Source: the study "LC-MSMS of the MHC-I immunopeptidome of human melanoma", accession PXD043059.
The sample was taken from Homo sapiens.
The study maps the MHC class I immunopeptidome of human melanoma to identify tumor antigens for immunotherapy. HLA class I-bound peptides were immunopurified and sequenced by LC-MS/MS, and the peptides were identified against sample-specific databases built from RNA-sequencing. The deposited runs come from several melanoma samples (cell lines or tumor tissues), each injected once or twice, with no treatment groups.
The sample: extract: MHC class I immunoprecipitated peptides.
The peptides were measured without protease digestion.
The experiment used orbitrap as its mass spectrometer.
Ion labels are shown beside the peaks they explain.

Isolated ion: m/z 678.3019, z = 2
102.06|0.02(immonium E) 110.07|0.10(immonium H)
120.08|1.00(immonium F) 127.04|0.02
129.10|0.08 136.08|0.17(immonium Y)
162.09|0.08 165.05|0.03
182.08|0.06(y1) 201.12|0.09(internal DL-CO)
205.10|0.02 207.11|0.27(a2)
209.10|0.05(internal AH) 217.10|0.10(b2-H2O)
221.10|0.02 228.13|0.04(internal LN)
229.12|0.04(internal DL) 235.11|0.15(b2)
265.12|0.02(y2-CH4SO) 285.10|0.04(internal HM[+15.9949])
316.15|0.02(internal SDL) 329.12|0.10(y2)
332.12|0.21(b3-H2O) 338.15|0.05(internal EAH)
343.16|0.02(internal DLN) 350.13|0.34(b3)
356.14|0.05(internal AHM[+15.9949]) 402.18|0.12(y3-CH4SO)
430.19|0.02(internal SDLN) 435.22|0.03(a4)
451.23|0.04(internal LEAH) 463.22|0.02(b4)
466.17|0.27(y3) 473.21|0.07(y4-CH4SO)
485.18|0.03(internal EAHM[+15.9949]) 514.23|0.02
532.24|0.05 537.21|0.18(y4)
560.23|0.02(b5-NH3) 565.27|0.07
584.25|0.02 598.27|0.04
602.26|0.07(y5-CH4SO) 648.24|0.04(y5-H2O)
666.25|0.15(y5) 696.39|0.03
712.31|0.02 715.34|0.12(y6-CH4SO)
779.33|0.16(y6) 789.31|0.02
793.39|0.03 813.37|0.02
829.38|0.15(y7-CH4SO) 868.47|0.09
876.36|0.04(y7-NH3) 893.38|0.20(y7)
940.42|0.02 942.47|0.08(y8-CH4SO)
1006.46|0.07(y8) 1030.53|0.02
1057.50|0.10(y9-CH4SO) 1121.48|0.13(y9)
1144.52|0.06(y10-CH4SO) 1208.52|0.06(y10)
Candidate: FSDLNLEAHM[+15.9949]Y
Posterior probability: 99%
Calculated monoisotopic mass: 1354.5864 Da | Intensity explained: 88% | Bond coverage: 10 of 10 | From protein: Rab GTPase-activating protein 1-like (RABGAP1L, Q5R372) | Taxon: Homo sapiens